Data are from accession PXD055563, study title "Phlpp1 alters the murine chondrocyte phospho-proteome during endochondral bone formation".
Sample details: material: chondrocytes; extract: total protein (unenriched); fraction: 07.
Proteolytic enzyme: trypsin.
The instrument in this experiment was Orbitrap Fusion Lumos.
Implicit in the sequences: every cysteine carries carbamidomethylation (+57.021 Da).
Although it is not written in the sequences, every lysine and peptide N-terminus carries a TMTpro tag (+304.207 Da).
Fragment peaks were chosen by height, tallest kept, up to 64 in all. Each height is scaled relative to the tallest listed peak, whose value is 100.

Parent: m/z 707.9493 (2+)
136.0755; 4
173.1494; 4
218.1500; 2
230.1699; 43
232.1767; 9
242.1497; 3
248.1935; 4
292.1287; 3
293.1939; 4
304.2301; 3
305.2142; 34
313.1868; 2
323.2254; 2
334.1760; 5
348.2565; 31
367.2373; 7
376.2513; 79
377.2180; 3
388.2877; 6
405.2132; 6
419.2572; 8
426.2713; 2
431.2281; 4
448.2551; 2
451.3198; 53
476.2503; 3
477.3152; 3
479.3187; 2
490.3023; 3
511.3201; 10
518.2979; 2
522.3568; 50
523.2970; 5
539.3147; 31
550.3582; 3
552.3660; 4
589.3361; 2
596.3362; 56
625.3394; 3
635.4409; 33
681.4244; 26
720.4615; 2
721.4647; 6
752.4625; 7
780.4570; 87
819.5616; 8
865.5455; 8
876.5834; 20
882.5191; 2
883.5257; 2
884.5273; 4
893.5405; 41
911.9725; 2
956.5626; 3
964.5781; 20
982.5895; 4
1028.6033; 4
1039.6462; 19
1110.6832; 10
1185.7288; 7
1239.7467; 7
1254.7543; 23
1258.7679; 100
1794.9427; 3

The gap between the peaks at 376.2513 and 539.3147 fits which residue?
A gap of 163.0634 fits tyrosine (Y), residue mass 163.0633.

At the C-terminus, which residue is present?
The residue is lysine (K).

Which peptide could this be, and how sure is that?
AYGLALAK, probability 99%

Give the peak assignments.
451.3198 (y1) | 522.3568 (y2) | 635.4409 (y3) | 819.5616 (y5) | 876.5834 (y6) | 1039.6462 (y7) | 376.2513 (b1) | 539.3147 (b2) | 596.3362 (b3) | 780.4570 (b5) | 893.5405 (b6) | 964.5781 (b7) | 348.2565 (a1) | 511.3201 (a2) | 752.4625 (a5) | 865.5455 (a6) | 242.1497 (internal GLA) | 334.1760 (internal YGL) | 405.2132 (internal YGLA) | 136.0755 (imm Y) | 305.2142 (tag ion)

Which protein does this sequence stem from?
Transketolase-like protein 2 (Tktl2, Q9D4D4), residues 325 to 332 (other genes whose proteins hold it: 1).

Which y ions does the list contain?
y1, y2, y3, y5, y6 and y7.

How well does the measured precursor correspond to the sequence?
Using the theoretical m/z of 707.9493, one obtains an error of 0.0 ppm.